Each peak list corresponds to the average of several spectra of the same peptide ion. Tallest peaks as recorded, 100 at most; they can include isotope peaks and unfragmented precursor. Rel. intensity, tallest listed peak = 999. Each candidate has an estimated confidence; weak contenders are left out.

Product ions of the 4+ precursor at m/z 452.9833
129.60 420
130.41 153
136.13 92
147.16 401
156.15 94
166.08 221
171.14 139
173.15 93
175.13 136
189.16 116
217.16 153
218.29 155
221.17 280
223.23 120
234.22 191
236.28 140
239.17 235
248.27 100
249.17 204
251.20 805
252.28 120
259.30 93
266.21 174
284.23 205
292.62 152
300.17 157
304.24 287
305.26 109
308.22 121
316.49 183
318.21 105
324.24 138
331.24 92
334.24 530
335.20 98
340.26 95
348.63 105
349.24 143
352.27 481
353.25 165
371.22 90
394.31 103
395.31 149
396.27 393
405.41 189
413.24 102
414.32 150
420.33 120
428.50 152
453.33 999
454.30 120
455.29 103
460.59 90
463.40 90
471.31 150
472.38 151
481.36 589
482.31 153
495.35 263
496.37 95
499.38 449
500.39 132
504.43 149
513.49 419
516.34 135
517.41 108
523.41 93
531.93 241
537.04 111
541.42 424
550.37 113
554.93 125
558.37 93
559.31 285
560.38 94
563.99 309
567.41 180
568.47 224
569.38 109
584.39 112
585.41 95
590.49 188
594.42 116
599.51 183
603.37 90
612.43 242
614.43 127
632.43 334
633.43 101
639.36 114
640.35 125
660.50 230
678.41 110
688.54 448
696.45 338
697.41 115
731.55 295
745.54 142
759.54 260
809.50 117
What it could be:
1. IHTFIATSEIHM[+15.9949]QHK - very high
Intensity explained: 37%; Bond coverage: 11 of 14; Order taken from the database: I1-H2, S8-E9, M12-Q13
Peak annotations:
mz,ion
147.16,y1
223.23,a2
251.20,b2
266.21,y2-18
284.23,y2
324.24,a3
334.24,b3-18
352.27,b3
353.25,b3 M+1
395.31,y3-17
481.36,b4-18
482.31,b4-18 M+1
499.38,b4
500.39,b4 M+1
513.49,y8^2
541.42,y4-18
559.31,y4
560.38,y4 M+1
563.99,y9^2
594.42,b5-18
599.51,y10^2
612.43,b5
678.41,y5-18
696.45,y5
697.41,y5 M+1
809.50,y6

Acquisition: Taxonomy: Zea mays. The fragments were produced by HCD. Fragment tolerance: 0.5 m/z.